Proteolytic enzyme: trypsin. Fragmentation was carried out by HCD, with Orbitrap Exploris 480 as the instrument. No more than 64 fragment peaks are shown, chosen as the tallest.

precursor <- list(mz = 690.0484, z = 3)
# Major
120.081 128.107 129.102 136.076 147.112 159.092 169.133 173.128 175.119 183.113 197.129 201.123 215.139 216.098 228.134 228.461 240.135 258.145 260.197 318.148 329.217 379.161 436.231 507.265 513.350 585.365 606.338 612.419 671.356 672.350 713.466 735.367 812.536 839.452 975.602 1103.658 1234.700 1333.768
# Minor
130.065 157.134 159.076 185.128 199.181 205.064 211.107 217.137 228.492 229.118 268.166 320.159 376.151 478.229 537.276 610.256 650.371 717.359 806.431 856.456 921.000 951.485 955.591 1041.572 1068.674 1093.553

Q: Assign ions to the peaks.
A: 147.112 = y1 +K, 513.350 = y4 +PLR, 612.419 = y5 +V, 713.466 = y6 +T, 812.536 = y7 +V, 975.602 = y8 +Y, 1103.658 = y9 +Q, 1234.700 = y10 +M, 1333.768 = y11 +V, 856.456 = y14++ +TNY, 201.123 = b2 +VT, 258.145 = b3 +G, 735.367 = b7, 129.102 = y1-H2O, 183.113 = b2-H2O, 240.135 = b3-H2O, 717.359 = b7-H2O, 173.128 = a2, 159.076 = internal TG, 169.133 = internal VP-CO, 197.129 = internal VP, 216.098 = internal TN, 379.161 = internal TNY, 478.229 = internal VTNY, 136.076 = imm(Y)

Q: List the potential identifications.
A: VTGVTNYVMQYVTVPLRK
How sure: 0.99

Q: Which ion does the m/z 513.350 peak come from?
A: The ion y4 accounts for m/z 513.350: the last 4 residues (PLRK), charge 1+.